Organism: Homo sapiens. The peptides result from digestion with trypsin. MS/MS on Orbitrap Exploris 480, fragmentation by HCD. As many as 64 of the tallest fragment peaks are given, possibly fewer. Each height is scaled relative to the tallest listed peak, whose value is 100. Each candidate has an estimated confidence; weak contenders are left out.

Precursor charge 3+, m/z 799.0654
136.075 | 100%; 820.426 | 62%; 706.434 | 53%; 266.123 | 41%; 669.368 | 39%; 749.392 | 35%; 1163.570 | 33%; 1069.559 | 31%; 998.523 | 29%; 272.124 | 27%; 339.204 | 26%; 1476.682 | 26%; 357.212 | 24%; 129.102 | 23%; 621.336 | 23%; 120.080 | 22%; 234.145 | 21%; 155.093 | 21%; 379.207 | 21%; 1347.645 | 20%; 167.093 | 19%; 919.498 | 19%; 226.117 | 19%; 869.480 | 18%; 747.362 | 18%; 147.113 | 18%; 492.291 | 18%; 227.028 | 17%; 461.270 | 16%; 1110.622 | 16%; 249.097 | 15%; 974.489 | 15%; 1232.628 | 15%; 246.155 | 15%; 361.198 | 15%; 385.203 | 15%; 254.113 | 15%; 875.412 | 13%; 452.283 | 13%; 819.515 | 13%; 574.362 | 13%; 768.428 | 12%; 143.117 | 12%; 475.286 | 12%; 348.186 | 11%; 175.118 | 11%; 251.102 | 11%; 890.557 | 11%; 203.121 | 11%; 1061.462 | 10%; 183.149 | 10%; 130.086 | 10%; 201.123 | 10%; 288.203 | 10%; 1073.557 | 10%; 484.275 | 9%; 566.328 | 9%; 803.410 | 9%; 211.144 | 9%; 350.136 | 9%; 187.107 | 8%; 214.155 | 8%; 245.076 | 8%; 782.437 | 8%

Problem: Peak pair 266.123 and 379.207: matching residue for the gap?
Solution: Gap 113.084: leucine or isoleucine (L/I), residue mass 113.084.

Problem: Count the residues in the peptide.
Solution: 20 residues.

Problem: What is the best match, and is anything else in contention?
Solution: HQILEQAVEDYAETVH(+57.02)QLSK
Confidence: 90%

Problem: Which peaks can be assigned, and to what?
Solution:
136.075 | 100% immonium Y; 820.426 | 62% b7; 706.434 | 53% none; 266.123 | 41% b2; 669.368 | 39% y5; 749.392 | 35% b6; 1163.570 | 33% b10; 1069.559 | 31% y9; 998.523 | 29% y8; 272.124 | 27% none; 339.204 | 26% none; 1476.682 | 26% y12; 357.212 | 24% none; 129.102 | 23% y1-H2O; 621.336 | 23% b5; 120.080 | 22% none; 234.145 | 21% y2; 155.093 | 21% none; 379.207 | 21% b3; 1347.645 | 20% y11; 167.093 | 19% none; 919.498 | 19% b8; 226.117 | 19% none; 869.480 | 18% y7; 747.362 | 18% none; 147.113 | 18% y1; 492.291 | 18% b4; 227.028 | 17% none; 461.270 | 16% none; 1110.622 | 16% none; 249.097 | 15% b2-NH3; 974.489 | 15% none; 1232.628 | 15% y10; 246.155 | 15% none; 361.198 | 15% b3-H2O; 385.203 | 15% none; 254.113 | 15% none; 875.412 | 13% none; 452.283 | 13% none; 819.515 | 13% none; 574.362 | 13% none; 768.428 | 12% y6; 143.117 | 12% none; 475.286 | 12% y4; 348.186 | 11% none; 175.118 | 11% none; 251.102 | 11% none; 890.557 | 11% none; 203.121 | 11% none; 1061.462 | 10% none; 183.149 | 10% none; 130.086 | 10% y1-NH3; 201.123 | 10% int TV; 288.203 | 10% none; 1073.557 | 10% none; 484.275 | 9% int QILE; 566.328 | 9% none; 803.410 | 9% b7-NH3; 211.144 | 9% none; 350.136 | 9% int DYA; 187.107 | 8% none; 214.155 | 8% none; 245.076 | 8% int ED; 782.437 | 8% none

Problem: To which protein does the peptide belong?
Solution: Spectrin beta chain, non-erythrocytic 1 (SPTBN1, Q01082), residues 1634 to 1653.